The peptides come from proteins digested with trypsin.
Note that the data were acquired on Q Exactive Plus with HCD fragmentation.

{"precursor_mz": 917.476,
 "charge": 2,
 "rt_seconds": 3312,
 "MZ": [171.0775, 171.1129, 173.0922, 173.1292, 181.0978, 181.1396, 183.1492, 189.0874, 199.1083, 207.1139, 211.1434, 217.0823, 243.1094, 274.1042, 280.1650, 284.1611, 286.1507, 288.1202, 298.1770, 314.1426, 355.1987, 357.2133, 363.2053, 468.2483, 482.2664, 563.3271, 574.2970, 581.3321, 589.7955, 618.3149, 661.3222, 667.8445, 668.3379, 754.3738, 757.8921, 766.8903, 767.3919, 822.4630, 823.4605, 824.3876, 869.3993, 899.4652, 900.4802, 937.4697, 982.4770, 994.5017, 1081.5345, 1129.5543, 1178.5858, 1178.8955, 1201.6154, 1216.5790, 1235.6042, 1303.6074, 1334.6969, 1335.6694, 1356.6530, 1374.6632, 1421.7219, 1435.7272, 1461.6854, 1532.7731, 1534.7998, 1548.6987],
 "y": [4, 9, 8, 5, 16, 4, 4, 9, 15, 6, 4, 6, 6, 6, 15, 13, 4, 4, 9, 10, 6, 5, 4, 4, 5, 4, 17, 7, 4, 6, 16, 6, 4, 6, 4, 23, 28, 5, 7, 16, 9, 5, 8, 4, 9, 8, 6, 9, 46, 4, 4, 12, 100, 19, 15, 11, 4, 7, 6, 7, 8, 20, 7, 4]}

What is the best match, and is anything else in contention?
TSLPTVGPSGLYSPSTNR
Confidence: 99%

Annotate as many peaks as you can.
  171.0775 b2-H2O
  171.1129 int. GL
  181.0978 int. PT-H2O
  183.1492 int. LP-CO
  189.0874 b2
  199.1083 int. PT
  211.1434 int. LP
  280.1650 int. SLP-H2O
  284.1611 b3-H2O
  298.1770 int. SLP
  355.1987 int. PTVG
  482.2664 b5-H2O
  574.2970 y5
  581.3321 b6-H2O
  589.7955 y11^2
  618.3149 y12^2
  661.3222 y6
  667.8445 y13^2
  757.8921 y15-H2O^2
  766.8903 y15^2
  767.3919 y15^2 isotope
  824.3876 y7
  937.4697 y8
  994.5017 y9
  1081.5345 y10
  1178.5858 y11
  1235.6042 y12
  1435.7272 y14
  1532.7731 y15